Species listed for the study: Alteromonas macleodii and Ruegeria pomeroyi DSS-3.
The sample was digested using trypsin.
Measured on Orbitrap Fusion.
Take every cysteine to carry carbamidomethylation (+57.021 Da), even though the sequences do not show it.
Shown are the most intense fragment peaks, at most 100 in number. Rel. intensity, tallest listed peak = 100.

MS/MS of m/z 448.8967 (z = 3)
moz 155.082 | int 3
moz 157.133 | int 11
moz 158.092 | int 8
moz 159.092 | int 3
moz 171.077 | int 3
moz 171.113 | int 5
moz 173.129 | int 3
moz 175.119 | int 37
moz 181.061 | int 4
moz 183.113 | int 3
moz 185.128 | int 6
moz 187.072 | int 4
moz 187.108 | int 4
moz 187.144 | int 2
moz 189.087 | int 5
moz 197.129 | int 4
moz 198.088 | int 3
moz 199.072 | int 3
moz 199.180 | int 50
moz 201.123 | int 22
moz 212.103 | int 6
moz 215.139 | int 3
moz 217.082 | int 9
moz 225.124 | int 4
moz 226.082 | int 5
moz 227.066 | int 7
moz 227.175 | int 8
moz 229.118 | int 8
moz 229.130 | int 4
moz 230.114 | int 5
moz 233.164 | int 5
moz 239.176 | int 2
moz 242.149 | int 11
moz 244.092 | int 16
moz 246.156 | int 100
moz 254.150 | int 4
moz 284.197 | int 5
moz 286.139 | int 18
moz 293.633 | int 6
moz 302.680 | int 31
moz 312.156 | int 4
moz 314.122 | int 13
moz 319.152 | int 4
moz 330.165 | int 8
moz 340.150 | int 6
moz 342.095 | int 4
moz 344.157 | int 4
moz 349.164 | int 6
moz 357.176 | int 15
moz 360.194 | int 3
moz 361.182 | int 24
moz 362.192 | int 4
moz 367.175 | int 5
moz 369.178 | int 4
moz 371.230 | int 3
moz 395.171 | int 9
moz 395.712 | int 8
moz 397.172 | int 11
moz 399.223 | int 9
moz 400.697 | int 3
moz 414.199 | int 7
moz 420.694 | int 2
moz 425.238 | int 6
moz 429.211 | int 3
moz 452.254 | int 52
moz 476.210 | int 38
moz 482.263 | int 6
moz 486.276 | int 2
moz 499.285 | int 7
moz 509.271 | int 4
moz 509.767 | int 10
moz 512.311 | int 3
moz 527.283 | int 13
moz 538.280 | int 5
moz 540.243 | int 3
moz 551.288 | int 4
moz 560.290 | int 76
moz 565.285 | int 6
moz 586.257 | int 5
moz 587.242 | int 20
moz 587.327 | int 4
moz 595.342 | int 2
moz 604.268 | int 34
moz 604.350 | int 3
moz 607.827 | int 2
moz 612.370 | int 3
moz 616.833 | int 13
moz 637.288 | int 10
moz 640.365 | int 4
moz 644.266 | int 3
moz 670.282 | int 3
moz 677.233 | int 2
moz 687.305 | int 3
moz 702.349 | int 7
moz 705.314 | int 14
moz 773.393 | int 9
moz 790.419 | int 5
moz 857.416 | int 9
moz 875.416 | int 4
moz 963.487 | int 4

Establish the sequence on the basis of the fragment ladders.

Precursor m/z 448.8967, charge 3+, neutral mass 1343.668 Da.

From a start of water plus a proton (19.018), the y ions read from the C-terminal end:
y1 175.119: +156.101 = R
y2 246.156: +71.037 = A
y3 361.182: +115.026 = D
y4 476.210: +115.028 = D
y5 604.268: +128.058 = Q
y6 705.314: +101.046 = T
y8 875.416: +170.102 = a gap that fits A + V, or G + L/I (order open)
How far from the last y ion to MH+? 469.26 = an unresolved gap

From a start of one proton (1.007), the b ions read from the N-terminal end:
b2 242.149: +241.142 = a gap that fits L/I + Q (order open)
b3 357.176: +115.027 = D
b5 527.283: +170.107 = a gap that fits A + V, or G + L/I (order open)
b6 640.365: +113.082 = L/I

Across the two ladders, b 357.176 to the complement of y 875.416: 113.09 = L/I
Across the two ladders, b 527.283 to the complement of y 875.416: 57.02 = G

These singly charged ions give only part of the sequence: (241.142 Da)DLGLTQDDAR. L stands for leucine or isoleucine, which have the same mass.

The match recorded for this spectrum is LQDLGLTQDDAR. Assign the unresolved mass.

LQ weighs 241.143, for the gap of 241.142.
Its calculated mass is 1343.668 Da, and the precursor gives 1343.668.

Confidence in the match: firm, 99%
Assigned peaks:
* 246.156 = y2
* 452.254 = b4-18
* 476.210 = y4
* 175.119 = y1
* 604.268 = y5
* 361.182 = y3
* 201.123 = int DL-28
* 587.242 = y5-17
* 286.139 = int DLG
* 244.092 = int QD
* 357.176 = b3
* 705.314 = y6
* 527.283 = b5
* 242.149 = b2
* 857.416 = y8-18
* 399.223 = int DLGL
* 158.092 = y1-17
* 229.118 = int DL
* 414.199 = int QDLG
* 499.285 = a5
* 340.150 = b3-17
* 212.103 = int TQ-18
* 293.633 = y5-18(2+)
* 171.113 = int LG
* 284.197 = int LGL
* 230.114 = int TQ
* 586.257 = y5-18
* 225.124 = b2-17
* 229.130 = y2-17
* 344.157 = y3-17
* 640.365 = b6
* 197.129 = int LT-18
* 509.271 = b5-18
* 187.072 = int DA
* 875.416 = y8
* 429.211 = y8-18(2+)
* 215.139 = int LT
* 612.370 = a6
* 687.305 = y6-18
* 400.697 = y7-18(2+)
* 187.144 = int LT-28